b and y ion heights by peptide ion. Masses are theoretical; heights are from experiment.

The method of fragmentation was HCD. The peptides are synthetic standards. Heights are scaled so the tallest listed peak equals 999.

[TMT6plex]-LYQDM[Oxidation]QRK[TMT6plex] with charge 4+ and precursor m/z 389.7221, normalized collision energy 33
266.692 36 y2²⁺
330.721 109 y3²⁺
376.276 218 y1
404.239 363 y4²⁺
461.753 436 y5²⁺
506.318 545 b2
525.782 999 y6²⁺

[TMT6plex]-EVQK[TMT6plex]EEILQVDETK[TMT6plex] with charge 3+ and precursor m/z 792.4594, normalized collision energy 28
359.213 130 b1
376.276 150 y1
458.281 50 b2
472.302 60 b4²⁺
477.323 200 y2
536.824 130 b5²⁺
586.340 50 b3
587.848 30 y8²⁺
601.345 539 b6²⁺
606.366 340 y3
657.887 599 b7²⁺
714.429 659 b8²⁺
721.393 480 y4
778.458 999 b9²⁺
820.461 360 y5
827.993 450 b10²⁺
885.506 340 b11²⁺
895.519 20 y11²⁺
948.520 190 y6
950.027 110 b12²⁺
959.549 40 y12²⁺
1000.551 40 b13²⁺
1009.083 60 y13²⁺
1061.604 120 y7
1174.688 30 y8
1314.767 20 b7
1427.851 20 b8

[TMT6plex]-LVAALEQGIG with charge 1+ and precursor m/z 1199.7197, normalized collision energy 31
189.123 10 y2
343.254 440 b1
374.203 20 y4
442.323 599 b2
513.360 699 b3
584.397 999 b4
697.481 699 b5
826.524 819 b6
954.582 420 b7
1011.604 509 b8
1124.688 280 b9

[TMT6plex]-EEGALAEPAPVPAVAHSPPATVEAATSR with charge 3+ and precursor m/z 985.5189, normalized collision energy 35
175.119 120 y1
359.213 90 b1
367.196 30 y7²⁺
488.255 100 b2
505.273 130 y5
545.277 100 b3
550.291 160 y11²⁺
616.314 240 b4
634.315 70 y6
662.336 20 y13²⁺
729.398 450 b5
733.384 40 y7
800.435 400 b6
831.434 70 y17²⁺
834.432 40 y8
905.469 80 y9
928.491 100 b17²⁺
929.478 999 b7
1002.521 200 y10
1026.531 90 b8
1097.568 470 b9
1099.574 999 y11
1186.606 450 y12
1293.689 230 b11
1323.665 210 y13
1394.702 180 y14
1493.771 40 y15
1564.808 50 y16
1631.884 50 b15
1661.861 240 y17

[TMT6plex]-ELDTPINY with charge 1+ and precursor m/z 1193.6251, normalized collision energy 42
182.081 20 y1
296.124 40 y2
359.213 649 b1
472.297 220 b2
587.324 999 b3
688.371 80 b4
785.424 30 b5

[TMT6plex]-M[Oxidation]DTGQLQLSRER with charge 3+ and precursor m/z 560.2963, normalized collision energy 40
175.119 999 y1
230.635 10 y3²⁺
274.151 60 y4²⁺
304.162 160 y2
330.693 70 y5²⁺
377.206 80 b1
394.722 90 y6²⁺
451.264 120 y7²⁺
460.263 40 y3
492.233 80 b2
515.294 180 y8²⁺
543.804 559 y9²⁺
547.295 170 y4
593.280 100 b3
594.328 799 y10²⁺
650.302 120 b4
651.842 310 y11²⁺
660.379 140 y5
688.364 30 b10²⁺
778.360 200 b5
788.437 140 y6
891.444 30 b6
901.521 60 y7
1086.601 20 y9
1302.676 30 y11

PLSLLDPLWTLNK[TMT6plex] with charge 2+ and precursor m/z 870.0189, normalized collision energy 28
211.144 180 b2
298.176 230 b3
411.260 210 b4
490.319 150 y2
524.344 130 b5
550.837 190 y7²⁺
603.403 100 y3
639.371 490 b6
704.450 410 y4
890.530 240 y5
1035.587 100 b9
1100.667 999 y7
1215.693 380 y8
1328.778 170 y9